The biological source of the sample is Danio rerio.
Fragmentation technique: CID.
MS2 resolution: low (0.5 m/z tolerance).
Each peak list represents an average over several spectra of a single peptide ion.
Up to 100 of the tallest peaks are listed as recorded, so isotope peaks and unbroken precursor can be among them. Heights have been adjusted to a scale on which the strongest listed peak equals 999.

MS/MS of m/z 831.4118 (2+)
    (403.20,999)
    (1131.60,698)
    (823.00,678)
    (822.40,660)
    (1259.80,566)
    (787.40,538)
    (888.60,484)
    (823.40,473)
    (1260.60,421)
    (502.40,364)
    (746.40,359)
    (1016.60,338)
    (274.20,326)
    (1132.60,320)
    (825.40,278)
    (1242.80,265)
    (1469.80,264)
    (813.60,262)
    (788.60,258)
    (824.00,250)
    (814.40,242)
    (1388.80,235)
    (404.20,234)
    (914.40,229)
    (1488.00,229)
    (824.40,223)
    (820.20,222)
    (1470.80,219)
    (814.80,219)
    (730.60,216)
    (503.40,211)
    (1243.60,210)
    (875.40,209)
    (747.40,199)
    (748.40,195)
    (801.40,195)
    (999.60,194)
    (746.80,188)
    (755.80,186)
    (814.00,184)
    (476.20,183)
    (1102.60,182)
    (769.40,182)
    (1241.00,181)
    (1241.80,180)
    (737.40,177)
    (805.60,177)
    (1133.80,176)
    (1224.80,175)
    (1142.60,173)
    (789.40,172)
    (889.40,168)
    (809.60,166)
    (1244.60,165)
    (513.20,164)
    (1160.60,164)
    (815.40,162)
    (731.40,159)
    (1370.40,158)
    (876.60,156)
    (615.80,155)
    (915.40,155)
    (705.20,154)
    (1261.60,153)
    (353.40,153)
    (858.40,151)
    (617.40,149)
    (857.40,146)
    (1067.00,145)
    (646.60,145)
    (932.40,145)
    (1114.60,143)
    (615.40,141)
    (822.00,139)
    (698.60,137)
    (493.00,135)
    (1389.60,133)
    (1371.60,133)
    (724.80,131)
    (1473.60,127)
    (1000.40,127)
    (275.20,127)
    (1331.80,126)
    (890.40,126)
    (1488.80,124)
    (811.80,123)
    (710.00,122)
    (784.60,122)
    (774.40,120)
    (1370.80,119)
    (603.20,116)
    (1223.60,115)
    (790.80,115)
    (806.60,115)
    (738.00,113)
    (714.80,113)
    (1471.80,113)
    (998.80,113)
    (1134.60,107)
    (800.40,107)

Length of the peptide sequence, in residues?
The peptide is 15 residues long.

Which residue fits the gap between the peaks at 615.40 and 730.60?
A residue mass of 115.03, that of aspartate (D), matches the observed gap of 115.20.

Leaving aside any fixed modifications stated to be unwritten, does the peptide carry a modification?
Yes; carbamidomethylation on C3.

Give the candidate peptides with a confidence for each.
AVC[Carbamidomethyl]SIDQTGDLVEVR, 99%

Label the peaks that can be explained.
274.20 = y2; 403.20 = y3; 502.40 = y4; 615.40 = y5; 730.60 = y6; 787.40 = y7; 888.60 = y8; 1016.60 = y9; 1131.60 = y10; 1331.80 = y12; 746.40 = y13++; 774.40 = b7; 875.40 = b8; 932.40 = b9; 1160.60 = b11; 1259.80 = b12; 1388.80 = b13; 999.60 = y9-NH3; 513.20 = b5-H2O; 857.40 = b8-H2O; 858.40 = b8-NH3; 914.40 = b9-H2O; 1142.60 = b11-H2O; 1370.80 = b13-H2O; 1469.80 = b14-H2O; 822.40 = p-H2O++; 404.20 = y3 M+1; 788.60 = y7 M+1; 889.40 = y8 M+1; 915.40 = b9-H2O M+1; 1000.40 = y9-NH3 M+1; 1132.60 = y10 M+1

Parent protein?
Amine oxidase [flavin-containing] (mao, Q6NSN2), residues 235 to 249.